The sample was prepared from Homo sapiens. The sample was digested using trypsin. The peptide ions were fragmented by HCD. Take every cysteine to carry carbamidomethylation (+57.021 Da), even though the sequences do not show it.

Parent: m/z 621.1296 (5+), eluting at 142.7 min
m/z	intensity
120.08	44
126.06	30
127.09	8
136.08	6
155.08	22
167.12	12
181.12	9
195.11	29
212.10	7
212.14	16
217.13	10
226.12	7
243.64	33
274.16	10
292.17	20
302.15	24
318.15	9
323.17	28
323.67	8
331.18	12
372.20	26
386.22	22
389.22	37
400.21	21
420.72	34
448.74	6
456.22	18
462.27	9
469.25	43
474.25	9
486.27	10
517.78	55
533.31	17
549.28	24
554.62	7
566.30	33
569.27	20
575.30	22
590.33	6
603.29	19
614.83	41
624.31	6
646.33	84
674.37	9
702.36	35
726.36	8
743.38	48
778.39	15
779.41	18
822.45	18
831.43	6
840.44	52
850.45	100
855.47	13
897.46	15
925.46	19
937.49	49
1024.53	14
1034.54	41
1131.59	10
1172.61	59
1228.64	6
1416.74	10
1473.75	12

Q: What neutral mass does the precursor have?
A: 3100.612 Da; that is (m/z − 1.00728) times 5.

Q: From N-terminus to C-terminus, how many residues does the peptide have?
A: 31 residues.

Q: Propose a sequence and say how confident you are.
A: {"GPYPPGPLAPPQPFGPGFVPPPPPPPYGPGR": "99%"}

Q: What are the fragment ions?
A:
mz,ion
850.45,b9
646.33,y6
1172.61,b12
517.78,y10^2
840.44,y8
937.49,y9
743.38,y7
120.08,F immonium
469.25,y9^2
1034.54,y10
614.83,y12^2
389.22,int PPPP
420.72,y8^2
566.30,y11^2
195.11,int PP
323.17,int PPQ
372.20,y7^2
549.28,y5
302.15,int PFG
155.08,b2
386.22,y4
569.27,b6
292.17,int PPP
603.29,int PFGPGF
456.22,int PFGPG
779.41,b8
822.45,a9
533.31,int PPGPLA
1473.75,b15
167.12,int PP-CO
1416.74,b14
486.27,int PPPPP
1131.59,y11
462.27,int PPGPL
318.15,b3
726.36,y7-NH3
127.09,a2
323.67,y6^2
212.10,int GPG
226.12,int PQ
1228.64,y12
136.08,Y immonium
624.31,int PPQPFG

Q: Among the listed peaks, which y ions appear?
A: y4, y5, y6, y7, y8, y9, y10, y11 and y12.

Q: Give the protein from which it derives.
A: Submaxillary gland androgen-regulated protein 3B (SMR3B, P02814), residues 28 to 58.

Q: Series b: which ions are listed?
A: b2, b3, b6, b8, b9, b12, b14 and b15.

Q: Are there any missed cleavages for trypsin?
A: No missed cleavages.